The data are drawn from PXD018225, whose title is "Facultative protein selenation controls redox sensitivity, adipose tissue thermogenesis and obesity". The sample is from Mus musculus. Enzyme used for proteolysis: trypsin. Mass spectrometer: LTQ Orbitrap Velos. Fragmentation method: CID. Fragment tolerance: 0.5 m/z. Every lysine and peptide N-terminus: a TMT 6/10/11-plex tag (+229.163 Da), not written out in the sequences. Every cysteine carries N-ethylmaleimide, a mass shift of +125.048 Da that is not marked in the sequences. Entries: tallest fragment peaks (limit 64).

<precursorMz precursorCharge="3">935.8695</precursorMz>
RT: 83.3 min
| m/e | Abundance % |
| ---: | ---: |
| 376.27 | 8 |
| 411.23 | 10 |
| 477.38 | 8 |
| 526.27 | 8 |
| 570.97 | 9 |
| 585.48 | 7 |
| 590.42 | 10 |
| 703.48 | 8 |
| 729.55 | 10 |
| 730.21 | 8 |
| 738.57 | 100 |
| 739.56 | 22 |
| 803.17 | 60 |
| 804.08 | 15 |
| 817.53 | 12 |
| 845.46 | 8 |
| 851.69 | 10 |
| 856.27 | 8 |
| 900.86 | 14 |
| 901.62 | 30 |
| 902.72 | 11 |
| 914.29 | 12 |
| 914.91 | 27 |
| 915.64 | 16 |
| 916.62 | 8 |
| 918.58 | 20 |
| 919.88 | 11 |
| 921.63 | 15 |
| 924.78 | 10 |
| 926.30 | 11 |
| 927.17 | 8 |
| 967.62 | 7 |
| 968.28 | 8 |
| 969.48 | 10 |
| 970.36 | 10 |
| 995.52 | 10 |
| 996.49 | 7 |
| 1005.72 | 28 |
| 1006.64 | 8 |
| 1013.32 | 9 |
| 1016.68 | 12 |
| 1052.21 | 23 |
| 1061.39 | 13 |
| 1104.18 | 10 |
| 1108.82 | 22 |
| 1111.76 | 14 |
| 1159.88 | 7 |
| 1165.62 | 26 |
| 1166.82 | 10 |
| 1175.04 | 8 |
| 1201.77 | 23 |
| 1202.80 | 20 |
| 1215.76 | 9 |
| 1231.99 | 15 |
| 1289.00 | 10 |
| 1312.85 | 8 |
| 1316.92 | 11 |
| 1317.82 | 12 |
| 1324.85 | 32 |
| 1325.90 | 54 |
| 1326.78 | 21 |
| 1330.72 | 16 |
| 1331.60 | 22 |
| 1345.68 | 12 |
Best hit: NLQTWMKDEPVSTNLLTK - 99%
Modifications: only the fixed ones
Monoisotopic mass: 2804.5715 Da
Precursor mass error: +5.4 ppm
Intensity explained: 45%
Bond coverage: 14 of 17
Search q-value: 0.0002
Stretches of unproven order: T4-W5, M6-D8
Explained peaks: 738.57 b8++ | 803.17 b9++ | 1005.72 y7+ | 1165.62 b16++ | 1201.77 y9+ | 1108.82 b15++ | 1202.80 y9+ isotope | 918.58 y6+ | 1330.72 y10+ | 1231.99 y17++ | 900.86 b11++ | 817.53 y5+ | 851.69 b10++ | 995.52 b13++ | 590.42 y3+ | 1215.76 b17++ | 1175.04 y16++ | 477.38 y2+ | 1006.64 y7+ isotope | 376.27 y1+ | 703.48 y4+ | 1312.85 y10-H2O+ | 967.62 y13++ | 585.48 b3+